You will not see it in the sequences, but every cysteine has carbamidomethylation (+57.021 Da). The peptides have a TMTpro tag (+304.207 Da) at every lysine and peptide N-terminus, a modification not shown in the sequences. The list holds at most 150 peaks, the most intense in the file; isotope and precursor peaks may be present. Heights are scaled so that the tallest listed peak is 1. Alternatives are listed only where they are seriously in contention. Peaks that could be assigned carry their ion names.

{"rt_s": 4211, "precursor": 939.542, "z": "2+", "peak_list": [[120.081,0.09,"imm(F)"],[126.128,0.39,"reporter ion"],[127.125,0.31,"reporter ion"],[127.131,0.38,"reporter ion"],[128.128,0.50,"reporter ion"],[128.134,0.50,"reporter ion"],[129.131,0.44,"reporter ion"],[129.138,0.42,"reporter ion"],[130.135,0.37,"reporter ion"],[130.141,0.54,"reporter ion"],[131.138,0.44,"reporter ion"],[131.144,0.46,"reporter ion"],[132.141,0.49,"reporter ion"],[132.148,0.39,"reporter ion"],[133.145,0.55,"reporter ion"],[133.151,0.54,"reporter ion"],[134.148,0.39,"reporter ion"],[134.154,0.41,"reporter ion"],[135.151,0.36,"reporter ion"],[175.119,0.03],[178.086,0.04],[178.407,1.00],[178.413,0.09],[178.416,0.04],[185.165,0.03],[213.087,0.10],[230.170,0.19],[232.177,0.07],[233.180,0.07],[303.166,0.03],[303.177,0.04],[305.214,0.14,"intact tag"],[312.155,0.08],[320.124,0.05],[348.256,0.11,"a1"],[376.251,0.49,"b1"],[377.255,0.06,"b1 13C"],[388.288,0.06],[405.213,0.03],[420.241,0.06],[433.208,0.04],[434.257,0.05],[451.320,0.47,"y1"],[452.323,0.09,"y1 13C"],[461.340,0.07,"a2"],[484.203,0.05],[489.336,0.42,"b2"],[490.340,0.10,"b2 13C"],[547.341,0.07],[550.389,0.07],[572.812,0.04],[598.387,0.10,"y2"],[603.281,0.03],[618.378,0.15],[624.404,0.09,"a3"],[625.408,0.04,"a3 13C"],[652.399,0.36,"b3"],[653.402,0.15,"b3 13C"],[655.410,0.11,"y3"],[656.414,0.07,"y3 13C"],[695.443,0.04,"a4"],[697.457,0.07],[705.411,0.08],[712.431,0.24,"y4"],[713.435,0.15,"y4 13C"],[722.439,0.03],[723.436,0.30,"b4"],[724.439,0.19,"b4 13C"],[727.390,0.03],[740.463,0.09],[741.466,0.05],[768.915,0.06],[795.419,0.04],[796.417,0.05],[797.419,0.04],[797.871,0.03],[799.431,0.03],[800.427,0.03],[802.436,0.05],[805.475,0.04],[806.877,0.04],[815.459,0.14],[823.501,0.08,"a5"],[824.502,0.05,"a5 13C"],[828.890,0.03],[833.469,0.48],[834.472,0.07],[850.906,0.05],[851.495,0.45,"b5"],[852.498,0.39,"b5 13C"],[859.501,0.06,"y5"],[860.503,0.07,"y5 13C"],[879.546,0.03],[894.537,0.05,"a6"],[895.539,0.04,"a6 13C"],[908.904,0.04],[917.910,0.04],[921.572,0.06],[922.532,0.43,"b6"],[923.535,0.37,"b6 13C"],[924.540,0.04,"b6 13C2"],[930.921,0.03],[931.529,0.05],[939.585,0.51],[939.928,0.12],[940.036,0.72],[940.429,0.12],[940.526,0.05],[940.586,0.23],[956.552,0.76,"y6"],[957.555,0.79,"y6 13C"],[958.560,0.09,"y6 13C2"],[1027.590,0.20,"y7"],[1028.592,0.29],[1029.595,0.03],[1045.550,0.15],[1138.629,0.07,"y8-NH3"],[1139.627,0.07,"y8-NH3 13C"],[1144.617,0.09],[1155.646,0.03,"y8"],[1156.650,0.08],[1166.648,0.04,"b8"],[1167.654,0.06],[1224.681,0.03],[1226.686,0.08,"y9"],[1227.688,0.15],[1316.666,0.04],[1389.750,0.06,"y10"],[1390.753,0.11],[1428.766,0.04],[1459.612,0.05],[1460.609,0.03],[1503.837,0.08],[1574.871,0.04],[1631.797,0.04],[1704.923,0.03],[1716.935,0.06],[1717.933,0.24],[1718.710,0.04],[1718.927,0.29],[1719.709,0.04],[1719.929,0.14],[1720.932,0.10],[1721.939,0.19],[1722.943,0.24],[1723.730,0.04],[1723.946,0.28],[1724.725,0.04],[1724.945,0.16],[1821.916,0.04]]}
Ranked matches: {"ALYAQAPFGGFK": "99%"}
Modifications: only the fixed ones; Molecular formula: C78[13C]14H138N16[15N]4O21; Monoisotopic mass: 1877.0697 Da; Bonds covered: 11 of 11; Organism: Homo sapiens; Cleavage: one end was not made by the enzyme; Residues whose order the peaks leave open: none

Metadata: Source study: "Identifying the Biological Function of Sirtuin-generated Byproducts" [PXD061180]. Sample species: Homo sapiens. Experimental condition: strain: HCT116; material: cell lysate; extract: soluble fraction after 48-58 °C heat gradient; multiplexed treatments: water control, O-acetyl-ADP-ribose, ADP-ribose, nicotinamide, NAD, AMP (1 mM each). Digestion enzyme: trypsin. Mass spectrometer Orbitrap Fusion Lumos, fragmentation HCD.